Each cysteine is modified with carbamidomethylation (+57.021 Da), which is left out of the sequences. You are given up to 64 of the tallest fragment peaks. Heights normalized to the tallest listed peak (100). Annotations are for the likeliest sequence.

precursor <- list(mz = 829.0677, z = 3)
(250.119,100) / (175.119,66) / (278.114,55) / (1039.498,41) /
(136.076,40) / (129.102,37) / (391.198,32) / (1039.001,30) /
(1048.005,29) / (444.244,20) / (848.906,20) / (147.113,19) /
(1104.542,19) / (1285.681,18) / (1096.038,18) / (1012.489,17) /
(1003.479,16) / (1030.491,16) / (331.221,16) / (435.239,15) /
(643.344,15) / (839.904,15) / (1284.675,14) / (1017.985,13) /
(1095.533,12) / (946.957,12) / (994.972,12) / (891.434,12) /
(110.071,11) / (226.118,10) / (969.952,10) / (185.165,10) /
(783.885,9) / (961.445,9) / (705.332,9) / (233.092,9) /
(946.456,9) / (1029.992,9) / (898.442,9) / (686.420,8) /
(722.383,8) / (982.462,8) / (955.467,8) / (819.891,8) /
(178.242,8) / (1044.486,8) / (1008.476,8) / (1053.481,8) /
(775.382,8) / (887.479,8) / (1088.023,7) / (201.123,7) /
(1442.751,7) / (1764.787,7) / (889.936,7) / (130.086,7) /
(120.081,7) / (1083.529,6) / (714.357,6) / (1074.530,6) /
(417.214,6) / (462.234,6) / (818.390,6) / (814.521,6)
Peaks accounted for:
mz,ion
136.076,imm(Y)
175.119,y1
250.119,a2
278.114,b2
331.221,y2
391.198,b3
435.239,y7-H2O(2+)
444.244,y7(2+)
462.234,b4
839.904,y14-H2O(2+)
848.906,y14(2+)
887.479,y7
889.936,y15-NH3(2+)
898.442,y15(2+)
946.456,y16-H2O(2+)
946.957,y16-NH3(2+)
955.467,y16(2+)
961.445,b17-NH3(2+)
969.952,b17(2+)
1003.479,b9-H2O
1012.489,y17(2+)
1039.001,y18-H2O(2+)
1039.498,y18-NH3(2+)
1048.005,y18(2+)
1095.533,y19-H2O(2+)
1096.038,y19-NH3(2+)
1104.542,y19(2+)
Peptide: NYIANNVMTYGEIDSRPTDRR
Confidence in the match: 99%
Chemical formula: C104H165N33O36S
Theoretical neutral mass: 2484.1816 Da
Precursor mass error: -0.1 ppm
Backbone bonds with an ion: 10 of 20
Neutral mass: 2484.181 Da

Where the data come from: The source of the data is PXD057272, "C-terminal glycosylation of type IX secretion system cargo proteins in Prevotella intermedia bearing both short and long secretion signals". The biological source of the sample is Prevotella intermedia ATCC 25611 = DSM 20706. Experimental condition: strain: ATCC 25611; medium: brain-heart infusion and tryptic soy broth with hemin, vitamin K and cysteine; time: 24 h growth. The proteins had been digested by trypsin. For these measurements the instrument was Orbitrap Fusion Lumos.